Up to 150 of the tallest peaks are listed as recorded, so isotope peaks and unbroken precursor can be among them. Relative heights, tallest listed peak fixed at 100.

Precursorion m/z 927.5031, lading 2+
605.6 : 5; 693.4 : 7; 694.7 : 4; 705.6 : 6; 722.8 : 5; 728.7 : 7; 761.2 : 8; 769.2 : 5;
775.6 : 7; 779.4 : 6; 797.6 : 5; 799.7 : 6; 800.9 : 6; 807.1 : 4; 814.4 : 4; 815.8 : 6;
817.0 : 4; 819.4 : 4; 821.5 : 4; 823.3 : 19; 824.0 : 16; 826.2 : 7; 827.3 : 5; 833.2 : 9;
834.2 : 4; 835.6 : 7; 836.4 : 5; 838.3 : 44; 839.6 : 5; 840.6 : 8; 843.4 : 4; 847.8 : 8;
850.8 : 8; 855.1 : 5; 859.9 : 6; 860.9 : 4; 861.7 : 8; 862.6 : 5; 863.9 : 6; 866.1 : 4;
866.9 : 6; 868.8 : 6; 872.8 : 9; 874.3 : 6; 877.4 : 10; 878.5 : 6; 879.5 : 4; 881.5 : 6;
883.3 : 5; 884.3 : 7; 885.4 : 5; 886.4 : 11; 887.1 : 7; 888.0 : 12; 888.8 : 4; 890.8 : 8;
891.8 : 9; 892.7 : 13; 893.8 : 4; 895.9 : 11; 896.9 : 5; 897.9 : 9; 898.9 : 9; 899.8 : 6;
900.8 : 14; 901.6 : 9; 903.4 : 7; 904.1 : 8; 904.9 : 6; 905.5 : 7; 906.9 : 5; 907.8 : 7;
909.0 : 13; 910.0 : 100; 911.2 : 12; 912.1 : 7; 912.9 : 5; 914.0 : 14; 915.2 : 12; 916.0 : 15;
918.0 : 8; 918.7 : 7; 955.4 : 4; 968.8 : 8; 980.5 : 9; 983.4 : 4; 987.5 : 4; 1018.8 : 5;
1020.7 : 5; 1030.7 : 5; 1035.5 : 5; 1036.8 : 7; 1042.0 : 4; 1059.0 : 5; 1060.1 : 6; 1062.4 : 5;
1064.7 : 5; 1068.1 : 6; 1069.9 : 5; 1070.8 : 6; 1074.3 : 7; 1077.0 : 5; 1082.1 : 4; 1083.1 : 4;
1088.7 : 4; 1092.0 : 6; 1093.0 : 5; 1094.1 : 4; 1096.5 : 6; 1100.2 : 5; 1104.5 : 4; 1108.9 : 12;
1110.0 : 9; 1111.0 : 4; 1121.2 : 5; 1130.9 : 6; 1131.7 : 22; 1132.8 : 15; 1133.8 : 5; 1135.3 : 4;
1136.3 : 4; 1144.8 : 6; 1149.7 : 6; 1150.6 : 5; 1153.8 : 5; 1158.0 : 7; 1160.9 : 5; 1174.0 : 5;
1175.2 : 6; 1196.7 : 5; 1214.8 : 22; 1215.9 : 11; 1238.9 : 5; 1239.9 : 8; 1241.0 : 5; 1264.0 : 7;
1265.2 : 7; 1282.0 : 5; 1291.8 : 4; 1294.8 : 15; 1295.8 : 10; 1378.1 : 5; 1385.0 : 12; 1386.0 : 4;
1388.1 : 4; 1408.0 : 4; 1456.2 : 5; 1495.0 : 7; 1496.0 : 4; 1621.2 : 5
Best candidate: LALTAGIGSDHIDLTAASK 90%
Intensity explained: 8%
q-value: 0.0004
Precursor neutral mass: 1852.992 Da
Residues whose order the peaks leave open: L1-I7, G8-I12, D13-K19
Peaks accounted for: 1214.8 = y12; 1149.7 = b12; 881.5 = b10-H2O; 1131.7 = b12-H2O; 1132.8 = b12-H2O M+1; 1150.6 = b12 M+1; 1215.9 = y12 M+1

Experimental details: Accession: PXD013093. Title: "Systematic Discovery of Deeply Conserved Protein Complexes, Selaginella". Derived from Selaginella moellendorffii. The sample: run type: fraction series; material: green tissue; extract: native protein extract, size exclusion chromatography; fraction: SEC fraction 26. Protease for the digest: trypsin. Mass spectrometer: Orbitrap Fusion Lumos. Fragment tolerance: 0.5 m/z.